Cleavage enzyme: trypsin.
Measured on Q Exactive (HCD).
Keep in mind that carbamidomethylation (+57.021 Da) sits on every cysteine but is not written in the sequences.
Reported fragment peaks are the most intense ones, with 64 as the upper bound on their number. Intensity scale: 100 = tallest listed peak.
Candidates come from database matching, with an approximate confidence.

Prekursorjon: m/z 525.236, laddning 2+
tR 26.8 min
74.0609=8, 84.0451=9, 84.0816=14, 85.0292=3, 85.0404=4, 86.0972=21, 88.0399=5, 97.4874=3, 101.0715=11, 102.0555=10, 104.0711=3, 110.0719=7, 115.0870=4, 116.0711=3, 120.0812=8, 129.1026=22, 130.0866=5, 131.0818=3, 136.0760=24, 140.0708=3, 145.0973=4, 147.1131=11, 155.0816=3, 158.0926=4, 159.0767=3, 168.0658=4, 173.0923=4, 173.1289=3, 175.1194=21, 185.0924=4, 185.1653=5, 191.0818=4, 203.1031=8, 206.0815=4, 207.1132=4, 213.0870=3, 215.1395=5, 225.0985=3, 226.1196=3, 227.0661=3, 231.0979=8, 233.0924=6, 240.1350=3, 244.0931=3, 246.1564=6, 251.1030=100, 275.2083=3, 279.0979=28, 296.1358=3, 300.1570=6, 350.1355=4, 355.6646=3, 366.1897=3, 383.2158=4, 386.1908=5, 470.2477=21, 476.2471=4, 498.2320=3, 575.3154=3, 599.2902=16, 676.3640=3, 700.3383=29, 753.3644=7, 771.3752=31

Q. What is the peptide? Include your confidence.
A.
1. DYATESHAR (confidence 0.99)

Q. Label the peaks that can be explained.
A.
y1 +R	175.1194
y2 +A	246.1564
y3 +H	383.2158
y4 +S	470.2477
y5 +E	599.2902
y6 +T	700.3383
y7 +A	771.3752
y7(2+)	386.1908
b2 +DY	279.0979
b3 +A	350.1355
y1-17	158.0926
y3-17	366.1897
y7-18	753.3644
a1	88.0399
a2	251.1030
AT-28 internal	145.0973
AT-18 internal	155.0816
AT internal	173.0923
TE-28 internal	203.1031
TE-18 internal	213.0870
SH internal	225.0985
TE internal	231.0979
SHA internal	296.1358
imm(T)	74.0609
imm(E-18)	84.0451
imm(E)	102.0555
imm(H)	110.0719
imm(Y)	136.0760

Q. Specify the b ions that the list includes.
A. b2 and b3.

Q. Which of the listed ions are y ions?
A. y1, y2, y3, y4, y5, y6 and y7.